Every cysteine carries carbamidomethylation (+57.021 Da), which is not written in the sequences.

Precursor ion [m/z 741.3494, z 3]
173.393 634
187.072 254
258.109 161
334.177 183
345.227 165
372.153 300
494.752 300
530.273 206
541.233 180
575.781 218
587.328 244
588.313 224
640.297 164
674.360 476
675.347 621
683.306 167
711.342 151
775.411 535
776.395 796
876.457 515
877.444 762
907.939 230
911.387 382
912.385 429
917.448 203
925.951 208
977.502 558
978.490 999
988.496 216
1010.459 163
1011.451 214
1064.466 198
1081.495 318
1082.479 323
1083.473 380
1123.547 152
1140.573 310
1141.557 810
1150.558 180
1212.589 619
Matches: {"ADANPDVNNVAYTTTSNQ[Deamidated]LGR": 0.60, "ADANPDVNNVAYTTTSN[Deamidated]QLGR": 0.30}
Positional isomers that this scan does not fully resolve.
From protein: cytochrome-c oxidase (ctaC2, A0A0D8FR91)
Position in protein: 208-228
Species: Ferrimicrobium acidiphilum
Precursor neutral mass: 2221.026 Da
What each peak is for the leading candidate: 978.490 y9, 1141.557 y10, 776.395 y7, 877.444 y8, 675.347 y6, 1212.589 y11, 912.385 b9 iso1, 911.387 b9, 1081.495 b11, 372.153 b4, 187.072 b2, 588.313 y5, 925.951 y17++, 917.448 y17-NH3++, 1064.466 b11-NH3, 334.177 int. VAY, 683.306 b7, 345.227 y3, 1010.459 b10, 258.109 b3, 1123.547 y10-H2O

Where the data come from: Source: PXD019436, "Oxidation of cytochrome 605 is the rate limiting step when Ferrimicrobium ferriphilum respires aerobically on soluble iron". The sample material stems from Ferrimicrobium acidiphilum DSM 19497. The sample: run type: fraction series; strain: DSM 19497; material: cells; fraction: basic reverse phase fraction 05. Proteins were subjected to digestion with trypsin. Fragmentation was carried out by HCD, with Orbitrap Fusion as the instrument.